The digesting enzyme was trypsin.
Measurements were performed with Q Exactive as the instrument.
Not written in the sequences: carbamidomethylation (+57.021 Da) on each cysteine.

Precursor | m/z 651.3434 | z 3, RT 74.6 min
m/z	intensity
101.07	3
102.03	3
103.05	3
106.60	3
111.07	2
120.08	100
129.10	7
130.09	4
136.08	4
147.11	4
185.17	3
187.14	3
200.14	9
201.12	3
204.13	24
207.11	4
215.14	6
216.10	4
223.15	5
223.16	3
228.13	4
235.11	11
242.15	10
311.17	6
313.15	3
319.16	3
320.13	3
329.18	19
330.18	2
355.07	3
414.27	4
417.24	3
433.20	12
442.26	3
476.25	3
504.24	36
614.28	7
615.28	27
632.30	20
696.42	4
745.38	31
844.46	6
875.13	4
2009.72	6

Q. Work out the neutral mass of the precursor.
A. 1951.008 Da, the result of (m/z minus 1.00728) times 3.

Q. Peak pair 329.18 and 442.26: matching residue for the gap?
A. The difference is 113.08, which corresponds to leucine or isoleucine (L/I), residue mass 113.08.

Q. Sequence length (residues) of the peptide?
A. 18 residues in total.

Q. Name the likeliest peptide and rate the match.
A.
* LTNLFDGLSFVIQANDGK - high

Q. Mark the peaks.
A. y1 147.11 | y2 204.13 | y3 319.16 | y4 433.20 | y5 504.24 | y6 632.30 | y7 745.38 | y8 844.46 | b2 215.14 | b3 329.18 | b4 442.26 | y1-H2O 129.10 | y1-NH3 130.09 | y6-H2O 614.28 | y6-NH3 615.28 | b3-H2O 311.17 | a2 187.14 | a4 414.27 | internal NL-CO 200.14 | internal LS 201.12 | internal SF-CO 207.11 | internal TN 216.10 | internal NL 228.13 | internal SF 235.11 | internal IQ 242.15 | internal FDG 320.13 | internal TNLF 476.25 | immonium Q 101.07 | immonium F 120.08

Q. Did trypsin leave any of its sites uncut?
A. No.

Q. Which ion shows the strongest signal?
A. Assignment for m/z 120.08: immonium F, i.e. the immonium ion of phenylalanine.